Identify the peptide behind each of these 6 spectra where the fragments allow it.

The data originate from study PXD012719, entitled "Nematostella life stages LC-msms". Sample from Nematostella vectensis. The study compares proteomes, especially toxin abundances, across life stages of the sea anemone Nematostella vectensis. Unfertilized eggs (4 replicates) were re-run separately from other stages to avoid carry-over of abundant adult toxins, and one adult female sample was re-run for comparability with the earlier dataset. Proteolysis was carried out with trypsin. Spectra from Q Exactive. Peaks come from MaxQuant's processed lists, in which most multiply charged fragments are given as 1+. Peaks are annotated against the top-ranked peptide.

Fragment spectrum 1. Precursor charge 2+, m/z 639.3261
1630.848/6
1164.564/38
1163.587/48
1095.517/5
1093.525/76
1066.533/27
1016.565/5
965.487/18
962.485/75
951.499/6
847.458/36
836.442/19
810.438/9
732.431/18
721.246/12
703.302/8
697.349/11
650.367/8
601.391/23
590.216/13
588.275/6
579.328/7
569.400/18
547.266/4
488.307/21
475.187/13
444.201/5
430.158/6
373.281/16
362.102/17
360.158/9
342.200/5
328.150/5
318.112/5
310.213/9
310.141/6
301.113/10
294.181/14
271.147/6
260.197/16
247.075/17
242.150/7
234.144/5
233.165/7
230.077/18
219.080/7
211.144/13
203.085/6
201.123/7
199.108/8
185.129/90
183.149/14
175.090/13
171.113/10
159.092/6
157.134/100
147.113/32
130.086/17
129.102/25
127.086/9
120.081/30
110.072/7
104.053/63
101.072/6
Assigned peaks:
157.134 a2
185.129 b2
1093.525 y9
962.485 y8
104.053 imm(M)
1164.564 y10
847.458 y7
147.113 y1
129.102 y1-H2O
601.391 y5
488.307 y4
732.431 y6
247.075 internal MD
130.086 y1-NH3
362.102 internal MDD
373.281 y3
260.197 y2
175.090 internal AM-CO
475.187 internal DDMI
360.158 internal DMI
219.080 internal MD-CO
203.085 internal AM
318.112 internal AMD
342.200 internal IDI
547.266 y9++
Peptide candidates:
1. LAMDDMIDILK | 99%
Mass error: -2.4 ppm; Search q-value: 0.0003; Order not shown by the fragments: none

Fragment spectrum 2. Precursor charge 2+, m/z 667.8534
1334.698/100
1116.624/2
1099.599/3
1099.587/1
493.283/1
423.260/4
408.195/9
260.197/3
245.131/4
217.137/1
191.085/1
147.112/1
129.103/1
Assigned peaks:
1334.698 precursor
1099.599 y9-NH3
1116.624 y9
191.085 a2
Peptide candidates:
1. SMPYRVQIQGR | 60%

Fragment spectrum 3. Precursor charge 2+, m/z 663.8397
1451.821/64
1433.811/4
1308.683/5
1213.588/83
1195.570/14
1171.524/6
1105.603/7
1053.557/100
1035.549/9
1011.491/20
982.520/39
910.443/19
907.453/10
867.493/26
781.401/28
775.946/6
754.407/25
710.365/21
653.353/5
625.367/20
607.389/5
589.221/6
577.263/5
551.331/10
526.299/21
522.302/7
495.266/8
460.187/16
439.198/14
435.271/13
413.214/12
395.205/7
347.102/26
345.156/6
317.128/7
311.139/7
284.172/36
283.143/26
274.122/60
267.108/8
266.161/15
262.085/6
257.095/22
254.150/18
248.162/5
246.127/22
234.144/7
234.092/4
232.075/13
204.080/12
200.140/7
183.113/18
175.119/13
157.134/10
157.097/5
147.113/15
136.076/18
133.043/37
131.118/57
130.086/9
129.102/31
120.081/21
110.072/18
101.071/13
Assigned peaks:
1053.557 y9
1213.588 y10
274.122 b2
982.520 y8
133.043 imm(C(cam))
284.172 y2
129.102 y1-H2O
347.102 internal C(cam)AD
867.493 y7
754.407 y6
246.127 a2
526.299 y4
625.367 y5
110.072 imm(H)
460.187 b4
147.113 y1
266.161 y2-H2O
1195.570 y10-H2O
232.075 internal C(cam)A
413.214 y3
204.080 internal C(cam)A-CO
1035.549 y9-H2O
130.086 y1-NH3
267.108 internal EH
395.205 y3-H2O
345.156 b3
Peptide candidates:
1. IC(cam)ADLEVLEHK | 99%
Mass error: -0.1 ppm; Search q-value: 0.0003; Taxon: Nematostella vectensis; Order not shown by the fragments: none

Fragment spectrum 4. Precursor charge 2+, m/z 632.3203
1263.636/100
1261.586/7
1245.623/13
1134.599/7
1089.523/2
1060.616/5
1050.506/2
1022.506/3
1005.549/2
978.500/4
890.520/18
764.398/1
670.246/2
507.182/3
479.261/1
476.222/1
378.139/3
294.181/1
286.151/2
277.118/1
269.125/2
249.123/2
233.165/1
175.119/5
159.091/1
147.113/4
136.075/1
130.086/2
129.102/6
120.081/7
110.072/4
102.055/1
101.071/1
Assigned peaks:
1263.636 precursor
890.520 y7
120.081 imm(F)
1134.599 y9
175.119 y1
1005.549 y8
1089.523 b9
102.055 a1
Peptide candidates:
1. EEDLREFVAR | 90%
Mass error: +0.4 ppm; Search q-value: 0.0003; Taxon: Nematostella vectensis; Order not shown by the fragments: L4-A9

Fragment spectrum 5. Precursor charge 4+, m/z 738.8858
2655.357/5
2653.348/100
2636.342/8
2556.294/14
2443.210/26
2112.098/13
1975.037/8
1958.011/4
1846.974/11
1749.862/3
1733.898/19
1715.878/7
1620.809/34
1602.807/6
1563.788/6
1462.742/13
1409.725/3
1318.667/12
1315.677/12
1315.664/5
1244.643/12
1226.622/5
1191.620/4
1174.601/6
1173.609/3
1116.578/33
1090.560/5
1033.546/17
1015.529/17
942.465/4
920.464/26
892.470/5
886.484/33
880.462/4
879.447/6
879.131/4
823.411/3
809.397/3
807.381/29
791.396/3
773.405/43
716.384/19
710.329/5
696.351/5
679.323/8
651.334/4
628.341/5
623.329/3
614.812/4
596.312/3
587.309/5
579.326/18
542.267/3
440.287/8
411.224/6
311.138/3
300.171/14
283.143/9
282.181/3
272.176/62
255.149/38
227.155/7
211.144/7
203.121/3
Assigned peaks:
2653.348 y24
272.176 a2
773.405 y7
1620.809 y15
886.484 y8
1116.578 y10
2443.210 y22
1733.898 y16
716.384 y6
579.326 y5
1015.529 y9
300.171 b2
2556.294 y23
1462.742 y13
2112.098 y19
1318.667 y24-NH3++
1315.677 y12
1244.643 y11
1846.974 y17
1975.037 y18
679.323 internal PLAEMH
2636.342 y24-NH3
1715.878 y16-H2O
211.144 internal LP
1563.788 y14
411.224 internal PLAE
1602.807 y15-H2O
1226.622 y11-H2O
1090.560 b19++
1958.011 y18-NH3
791.396 y21+++
282.181 internal PLA
542.267 internal PLAEM
823.411 b7-H2O
Peptide candidates:
1. WLPLAEMHQILGTFAQTELGHGTFVR | 99%
Mass error: +0.8 ppm; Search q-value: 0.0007; Taxon: Nematostella vectensis; Order not shown by the fragments: W1-L2, E6-M7, G22-R26

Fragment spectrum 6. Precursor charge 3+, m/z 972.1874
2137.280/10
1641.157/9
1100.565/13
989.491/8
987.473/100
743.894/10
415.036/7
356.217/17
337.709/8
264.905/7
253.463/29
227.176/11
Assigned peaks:
987.473 y9
356.217 b3
1100.565 y10
227.176 b2
Peptide candidates:
1. LLELPYVDTQLSMVLVLPDETEGLAR | 60%